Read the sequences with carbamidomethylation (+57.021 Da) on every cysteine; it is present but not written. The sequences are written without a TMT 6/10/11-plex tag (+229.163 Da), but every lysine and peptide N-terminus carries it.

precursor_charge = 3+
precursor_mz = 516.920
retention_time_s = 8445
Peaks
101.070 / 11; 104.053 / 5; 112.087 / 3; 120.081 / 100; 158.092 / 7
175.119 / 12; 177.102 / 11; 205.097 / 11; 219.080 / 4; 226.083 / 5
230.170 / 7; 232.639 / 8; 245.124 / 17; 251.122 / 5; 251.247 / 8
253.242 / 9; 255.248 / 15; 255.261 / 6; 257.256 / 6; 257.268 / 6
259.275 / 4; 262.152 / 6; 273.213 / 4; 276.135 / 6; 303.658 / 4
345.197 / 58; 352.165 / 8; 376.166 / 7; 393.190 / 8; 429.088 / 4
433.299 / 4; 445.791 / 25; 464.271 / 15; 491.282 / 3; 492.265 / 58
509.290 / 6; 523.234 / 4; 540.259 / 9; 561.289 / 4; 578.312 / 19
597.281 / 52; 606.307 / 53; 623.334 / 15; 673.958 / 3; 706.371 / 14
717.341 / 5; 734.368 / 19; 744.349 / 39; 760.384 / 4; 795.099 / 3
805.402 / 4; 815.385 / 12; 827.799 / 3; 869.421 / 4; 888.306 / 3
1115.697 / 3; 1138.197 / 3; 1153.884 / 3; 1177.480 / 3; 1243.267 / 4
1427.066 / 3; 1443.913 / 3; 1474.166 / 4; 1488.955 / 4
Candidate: DFNQAFGFMSR
Reliability: 99%
Monoisotopic mass: 1547.7394 Da; Bond coverage: 10 of 10; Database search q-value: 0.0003; Protein match: Pterin-4-alpha-carbinolamine dehydratase (A0A3Q2CG52); Location: 42-52; Precursor neutral mass: 1547.738 Da
Annotated peaks:
  101.070 Imm-Q
  104.053 Imm-M
  112.087 Imm-R-NH3
  120.081 Imm-F
  158.092 y1-NH3+
  175.119 y1+
  177.102 internal FG-CO
  205.097 internal FG
  219.080 internal MS
  230.170 cleaved tag
  245.124 y2-NH3+
  262.152 y2+
  276.135 internal AFG
  345.197 b1+
  352.165 internal FGF
  376.166 y3-NH3+
  393.190 y3+
  464.271 a2+
  492.265 b2+
  523.234 y4-NH3+
  540.259 y4+
  578.312 a3+
  597.281 y5+
  606.307 b3+
  706.371 a4+
  717.341 b4-NH3+
  734.368 b4+
  744.349 y6+
  805.402 b5+
  815.385 y7+

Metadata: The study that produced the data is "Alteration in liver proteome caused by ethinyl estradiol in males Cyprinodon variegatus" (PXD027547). The sample material stems from Cyprinodon variegatus. Recorded for this sample: run type: fraction series; material: liver; sex: male; TMT mix: 5 ethinyl estradiol 100 ng/L pools and 5 solvent control (DMSO) pools; time: 7 days exposure. Peptides were produced with trypsin as the protease. Acquisition instrument: LTQ Orbitrap Elite.